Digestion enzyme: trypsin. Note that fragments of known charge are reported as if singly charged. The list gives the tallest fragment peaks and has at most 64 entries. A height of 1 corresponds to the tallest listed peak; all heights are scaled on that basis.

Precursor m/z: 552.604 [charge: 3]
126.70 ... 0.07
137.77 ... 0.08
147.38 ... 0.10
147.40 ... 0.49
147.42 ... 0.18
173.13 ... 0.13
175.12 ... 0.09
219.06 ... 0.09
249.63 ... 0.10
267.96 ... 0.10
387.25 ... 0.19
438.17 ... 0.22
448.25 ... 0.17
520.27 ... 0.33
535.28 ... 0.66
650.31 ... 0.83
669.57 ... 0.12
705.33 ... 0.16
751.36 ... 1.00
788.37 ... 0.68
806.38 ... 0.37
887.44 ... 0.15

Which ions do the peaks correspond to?
- y1, 175.12
- b4, 438.17
- y4, 448.25
- y5, 535.28
- y6, 650.31
- b7, 705.33
- y7, 751.36
- b8-H2O, 788.37
- b8, 806.38
- b9-H2O, 887.44

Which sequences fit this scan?
NADHPVATVTDSTATR (99%)

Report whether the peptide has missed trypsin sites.
None present.

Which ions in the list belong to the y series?
y1, y4, y5, y6 and y7.